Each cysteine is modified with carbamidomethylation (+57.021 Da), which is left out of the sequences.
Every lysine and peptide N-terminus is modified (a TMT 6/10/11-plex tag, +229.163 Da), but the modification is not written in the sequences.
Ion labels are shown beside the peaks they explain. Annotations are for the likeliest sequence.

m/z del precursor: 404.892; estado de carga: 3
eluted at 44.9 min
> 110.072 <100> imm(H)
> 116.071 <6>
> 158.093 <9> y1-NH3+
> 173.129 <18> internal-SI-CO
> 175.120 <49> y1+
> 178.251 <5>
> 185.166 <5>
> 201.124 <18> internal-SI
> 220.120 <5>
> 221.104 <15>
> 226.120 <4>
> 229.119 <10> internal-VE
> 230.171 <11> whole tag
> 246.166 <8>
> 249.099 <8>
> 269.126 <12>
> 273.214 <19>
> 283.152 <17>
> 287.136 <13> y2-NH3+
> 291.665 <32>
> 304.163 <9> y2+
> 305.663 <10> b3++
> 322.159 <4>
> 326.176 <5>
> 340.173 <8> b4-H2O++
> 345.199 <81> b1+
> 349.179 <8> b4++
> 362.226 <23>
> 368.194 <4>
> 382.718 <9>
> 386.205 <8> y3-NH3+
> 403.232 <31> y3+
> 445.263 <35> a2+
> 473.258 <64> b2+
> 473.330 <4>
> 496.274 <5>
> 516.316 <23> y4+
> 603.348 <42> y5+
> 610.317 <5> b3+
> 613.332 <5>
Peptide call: DQHSIVER
Confidence in the match: very high
Theoretical neutral mass: 1211.6461 Da; Intensity explained: 74%; Bonds covered: 7 of 7; Observed mass: 1211.654 Da; Residues whose order the peaks leave open: none

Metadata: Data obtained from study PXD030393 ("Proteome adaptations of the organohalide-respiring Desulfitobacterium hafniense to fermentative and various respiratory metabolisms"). The sample was obtained from Desulfitobacterium hafniense DCB-2. Sample details: strain: DCB-2; material: cells; extract: OFF-Gel peptide fraction; fraction: 04. The digesting enzyme was trypsin. Acquisition details: instrument Orbitrap Fusion Lumos, fragmentation HCD.